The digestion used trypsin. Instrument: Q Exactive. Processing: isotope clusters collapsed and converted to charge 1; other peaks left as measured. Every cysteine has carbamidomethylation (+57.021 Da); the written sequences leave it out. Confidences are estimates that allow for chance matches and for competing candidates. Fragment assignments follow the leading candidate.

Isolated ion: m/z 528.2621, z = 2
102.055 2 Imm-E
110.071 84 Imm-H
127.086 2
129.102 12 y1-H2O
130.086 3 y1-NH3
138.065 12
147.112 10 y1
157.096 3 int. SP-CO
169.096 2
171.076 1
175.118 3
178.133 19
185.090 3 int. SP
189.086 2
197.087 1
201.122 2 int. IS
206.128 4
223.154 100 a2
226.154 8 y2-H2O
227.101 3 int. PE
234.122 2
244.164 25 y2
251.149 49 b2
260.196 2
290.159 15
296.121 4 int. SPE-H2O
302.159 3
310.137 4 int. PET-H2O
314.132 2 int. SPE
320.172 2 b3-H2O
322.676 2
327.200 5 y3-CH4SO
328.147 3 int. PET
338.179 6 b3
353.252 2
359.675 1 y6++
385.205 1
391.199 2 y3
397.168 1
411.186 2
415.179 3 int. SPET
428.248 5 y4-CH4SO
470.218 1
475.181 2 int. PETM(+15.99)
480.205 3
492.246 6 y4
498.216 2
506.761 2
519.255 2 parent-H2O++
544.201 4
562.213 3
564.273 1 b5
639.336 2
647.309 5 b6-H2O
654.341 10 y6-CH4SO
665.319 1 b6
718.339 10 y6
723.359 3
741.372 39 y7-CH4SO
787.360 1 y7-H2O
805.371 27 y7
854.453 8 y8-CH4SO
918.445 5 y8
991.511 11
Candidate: HISPETM(+15.99)PK (confidence 0.99)
Mods: oxidation on M7
Calculated monoisotopic mass: 1054.5117 Da
Error: -2.0 ppm
Bonds covered: 7 of 8
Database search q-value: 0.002
Observed mass: 1054.510 Da
Order not shown by the fragments: P4-E5